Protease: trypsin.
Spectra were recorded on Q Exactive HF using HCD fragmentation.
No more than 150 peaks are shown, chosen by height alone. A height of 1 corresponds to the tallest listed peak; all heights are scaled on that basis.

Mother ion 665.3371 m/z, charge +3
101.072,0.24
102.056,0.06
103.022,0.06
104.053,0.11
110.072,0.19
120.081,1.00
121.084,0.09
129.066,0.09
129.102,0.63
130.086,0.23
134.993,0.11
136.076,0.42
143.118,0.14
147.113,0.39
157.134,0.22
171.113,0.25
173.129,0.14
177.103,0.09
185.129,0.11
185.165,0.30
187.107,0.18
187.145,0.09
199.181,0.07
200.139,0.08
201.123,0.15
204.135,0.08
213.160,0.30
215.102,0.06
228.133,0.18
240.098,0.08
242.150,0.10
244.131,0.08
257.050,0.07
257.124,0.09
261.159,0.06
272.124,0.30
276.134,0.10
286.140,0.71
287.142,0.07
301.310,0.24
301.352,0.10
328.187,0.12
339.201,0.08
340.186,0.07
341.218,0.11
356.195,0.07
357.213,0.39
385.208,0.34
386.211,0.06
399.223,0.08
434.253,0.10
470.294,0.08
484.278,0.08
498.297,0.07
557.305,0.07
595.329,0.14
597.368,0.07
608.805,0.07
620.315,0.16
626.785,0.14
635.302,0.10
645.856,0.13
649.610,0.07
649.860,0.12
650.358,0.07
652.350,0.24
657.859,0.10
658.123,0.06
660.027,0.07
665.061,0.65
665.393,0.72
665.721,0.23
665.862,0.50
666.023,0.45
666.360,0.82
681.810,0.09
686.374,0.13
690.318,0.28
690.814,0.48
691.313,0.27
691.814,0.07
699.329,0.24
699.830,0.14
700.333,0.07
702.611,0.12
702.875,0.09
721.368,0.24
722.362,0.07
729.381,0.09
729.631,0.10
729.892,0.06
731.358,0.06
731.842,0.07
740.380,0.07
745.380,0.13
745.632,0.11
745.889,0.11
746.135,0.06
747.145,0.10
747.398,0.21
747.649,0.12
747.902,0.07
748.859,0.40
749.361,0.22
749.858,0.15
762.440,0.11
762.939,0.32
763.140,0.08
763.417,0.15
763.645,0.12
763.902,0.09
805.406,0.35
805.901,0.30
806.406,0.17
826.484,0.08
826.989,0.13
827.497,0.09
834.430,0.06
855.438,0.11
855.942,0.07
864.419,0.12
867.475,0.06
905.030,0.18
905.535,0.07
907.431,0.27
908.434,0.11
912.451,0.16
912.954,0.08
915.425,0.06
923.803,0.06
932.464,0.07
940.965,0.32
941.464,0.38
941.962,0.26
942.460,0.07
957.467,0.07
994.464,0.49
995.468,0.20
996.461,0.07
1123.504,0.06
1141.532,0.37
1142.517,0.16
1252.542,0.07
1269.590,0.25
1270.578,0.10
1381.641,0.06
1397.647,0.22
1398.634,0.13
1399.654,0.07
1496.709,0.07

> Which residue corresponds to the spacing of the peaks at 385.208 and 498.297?
Between the peaks lies a gap of 113.089, matching leucine or isoleucine (L/I), for which the residue mass is 113.084.

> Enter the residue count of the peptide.
Residue count: 18.

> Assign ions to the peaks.
147.113 -> y1+ +K; 434.253 -> y3+ +RM; 620.315 -> y5+ +GE; 721.368 -> y6+ +T; 907.431 -> y8+ +GE; 994.464 -> y9+ +S; 1141.532 -> y10+ +F; 1269.590 -> y11+ +Q; 635.302 -> y11++; 1397.647 -> y12+ +Q; 699.329 -> y12++; 1496.709 -> y13+ +V; 748.859 -> y13++; 805.406 -> y14++ +L; 912.451 -> y16++ +DV; 940.965 -> y17++ +G; 171.113 -> b2+ +IG; 286.140 -> b3+ +D; 385.208 -> b4+ +V; 498.297 -> b5+ +L; 597.368 -> b6+ +V; 129.102 -> y1-H2O+; 130.086 -> y1-NH3+; 626.785 -> y11-NH3++; 690.318 -> y12-H2O++; 690.814 -> y12-NH3++; 143.118 -> a2+; 357.213 -> a4+; 470.294 -> a5+; 185.165 -> internal-VL-CO; 187.107 -> internal-DV-CO; 200.139 -> internal-VQ-CO; 213.160 -> internal-VL; 215.102 -> internal-DV; 228.133 -> internal-VQ; 257.124 -> internal-QQ; 272.124 -> internal-GDV; 276.134 -> internal-QF; 328.187 -> internal-DVL; 341.218 -> internal-LVQ; 356.195 -> internal-VQQ; 101.072 -> imm Q; 102.056 -> imm E; 104.053 -> imm M; 120.081 -> imm F; 121.084 -> imm F isotope; 287.142 -> b3+ isotope; 386.211 -> b4+ isotope; 691.313 -> y12-NH3++ isotope; 691.814 -> y12-NH3++ 2nd isotope; 699.830 -> y12++ isotope; 700.333 -> y12++ 2nd isotope; 749.361 -> y13++ isotope; 749.858 -> y13++ 2nd isotope; 805.901 -> y14++ isotope; 806.406 -> y14++ 2nd isotope; 908.434 -> y8+ isotope; 912.954 -> y16++ isotope; 941.464 -> y17++ isotope; 941.962 -> y17++ 2nd isotope; 942.460 -> y17++ 3rd isotope; 995.468 -> y9+ isotope

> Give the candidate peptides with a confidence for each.
IGDVLVQQFSGETGERMK, probability 99%

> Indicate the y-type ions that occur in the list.
y1, y3, y5, y6, y8, y9, y10, y11, y12, y13, y14, y16 and y17.